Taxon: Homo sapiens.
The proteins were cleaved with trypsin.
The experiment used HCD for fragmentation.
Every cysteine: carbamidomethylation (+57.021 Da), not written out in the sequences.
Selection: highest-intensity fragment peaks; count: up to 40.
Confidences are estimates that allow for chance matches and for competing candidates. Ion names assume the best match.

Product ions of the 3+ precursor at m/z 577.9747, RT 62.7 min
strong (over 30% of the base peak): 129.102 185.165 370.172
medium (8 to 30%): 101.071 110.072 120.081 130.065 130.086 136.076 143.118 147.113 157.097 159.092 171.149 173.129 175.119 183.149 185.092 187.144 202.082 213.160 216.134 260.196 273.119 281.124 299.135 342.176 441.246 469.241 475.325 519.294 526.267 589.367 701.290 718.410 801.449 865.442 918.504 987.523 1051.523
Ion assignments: {"y1 +K": 147.113, "y2 +L": 260.196, "y4 +SK": 475.325, "y5 +N": 589.367, "y6 +E": 718.410, "y7 +M[Oxidation]": 865.442, "y8 +W": 1051.523, "y8^2": 526.267, "b2 +VL": 213.160, "y1-H2O": 129.102, "y1-NH3": 130.086, "y7-CH4SO": 801.449, "y8-CH4SO": 987.523, "a2": 185.165, "SNA internal": 273.119, "PSN-H2O internal": 281.124, "PSN internal": 299.135, "PSNA internal": 370.172, "PSNAV internal": 469.241, "W immonium": 159.092}
Ranking: {"VLPSNAVWM[Oxidation]ENSKLK": 0.99}
PTMs: oxidation on M9
Chemical formula: C77H126N20O23S
Calculated mass: 1730.9025 Da
Matched intensity: 65%
Protein: Acyl-coenzyme A thioesterase 9, mitochondrial (ACOT9, Q9Y305)
Measured neutral mass: 1730.902 Da
Residues whose order the peaks leave open: V1-L2, P3-V7, S12-K13